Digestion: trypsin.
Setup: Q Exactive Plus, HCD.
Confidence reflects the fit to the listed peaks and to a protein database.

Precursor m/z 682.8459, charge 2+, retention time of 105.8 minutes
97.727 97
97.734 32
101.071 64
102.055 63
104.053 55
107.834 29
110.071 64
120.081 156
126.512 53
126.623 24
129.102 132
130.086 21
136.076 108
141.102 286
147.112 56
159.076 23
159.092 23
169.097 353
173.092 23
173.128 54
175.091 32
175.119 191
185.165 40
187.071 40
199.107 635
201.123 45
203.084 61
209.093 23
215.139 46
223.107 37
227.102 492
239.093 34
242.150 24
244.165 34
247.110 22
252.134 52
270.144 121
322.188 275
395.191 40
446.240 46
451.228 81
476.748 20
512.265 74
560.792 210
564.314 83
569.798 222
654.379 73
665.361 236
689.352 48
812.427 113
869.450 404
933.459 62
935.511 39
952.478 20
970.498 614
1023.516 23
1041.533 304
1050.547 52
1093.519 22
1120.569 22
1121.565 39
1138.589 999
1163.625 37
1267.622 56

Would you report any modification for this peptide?
No.

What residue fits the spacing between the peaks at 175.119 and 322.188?
The observed gap, 147.069, agrees with the residue mass of phenylalanine (F), 147.068.

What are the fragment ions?
- y1, 175.12
- y2, 322.19
- y3, 451.23
- y4, 564.31
- y5, 665.36
- y6, 812.43
- y7, 869.45
- y8, 970.50
- y9, 1041.53
- y10, 1138.59
- y10^2, 569.80
- y11, 1267.62
- b2, 227.10
- b4, 395.19
- y8-18, 952.48
- y8-18^2, 476.75
- y9-18, 1023.52
- y9-18^2, 512.27
- y10-18, 1120.57
- y10-17, 1121.57
- y10-18^2, 560.79
- b2-18, 209.09
- a2, 199.11
- internal PA-28, 141.10
- internal TG, 159.08
- internal PA, 169.10
- internal AT, 173.09
- internal TL, 215.14
- internal PAT-18, 252.13
- internal PAT, 270.14
- immonium E, 102.06
- immonium F, 120.08

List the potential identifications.
PEPATGFTLEFR
Probability correct: 0.99